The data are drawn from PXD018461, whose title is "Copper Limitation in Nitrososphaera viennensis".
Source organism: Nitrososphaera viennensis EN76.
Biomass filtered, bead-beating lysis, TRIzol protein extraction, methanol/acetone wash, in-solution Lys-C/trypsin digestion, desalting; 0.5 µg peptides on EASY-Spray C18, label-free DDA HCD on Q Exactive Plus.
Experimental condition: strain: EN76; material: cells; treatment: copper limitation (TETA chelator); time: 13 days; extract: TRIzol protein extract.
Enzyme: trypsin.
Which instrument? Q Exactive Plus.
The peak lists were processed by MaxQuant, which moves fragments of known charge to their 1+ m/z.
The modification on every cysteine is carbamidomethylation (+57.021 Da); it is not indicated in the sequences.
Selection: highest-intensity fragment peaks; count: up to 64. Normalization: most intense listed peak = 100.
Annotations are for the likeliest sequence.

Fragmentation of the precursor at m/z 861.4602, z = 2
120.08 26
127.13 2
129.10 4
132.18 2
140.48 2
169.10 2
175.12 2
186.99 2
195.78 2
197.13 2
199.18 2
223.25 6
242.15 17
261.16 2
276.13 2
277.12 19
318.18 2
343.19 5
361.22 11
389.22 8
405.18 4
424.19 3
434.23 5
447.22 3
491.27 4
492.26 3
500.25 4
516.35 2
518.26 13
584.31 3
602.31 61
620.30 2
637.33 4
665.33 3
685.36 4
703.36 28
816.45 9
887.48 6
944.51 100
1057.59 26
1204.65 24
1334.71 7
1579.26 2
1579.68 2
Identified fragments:
mz,ion
434.23,y4
602.31,y6 +PA
703.36,y7 +T
816.45,y8 +I
887.48,y9 +A
944.51,y10 +G
1057.59,y11 +I
1204.65,y12 +F
242.15,b3 +AGL
389.22,b4 +F
518.26,b5 +E
665.33,b6 +F
129.10,y1-H2O
584.31,y6-H2O
685.36,y7-H2O
500.25,b5-H2O
361.22,a4
637.33,a6
169.10,internal PA
261.16,internal LF
277.12,internal FE
318.18,internal GLF
424.19,internal FEF
120.08,imm F
Putative peptide: AGLFEFIGAITPAGTEK (almost certain, 99%)
PTMs: none | Chemical formula: C80H124N18O24 | Bonds covered: 10 of 16 | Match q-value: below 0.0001 | Protein match: polynucleotide 5'-hydroxyl-kinase (NVIE_026370, A0A060HU30) | Location: 156-172 | Precursor neutral mass: 1720.906 Da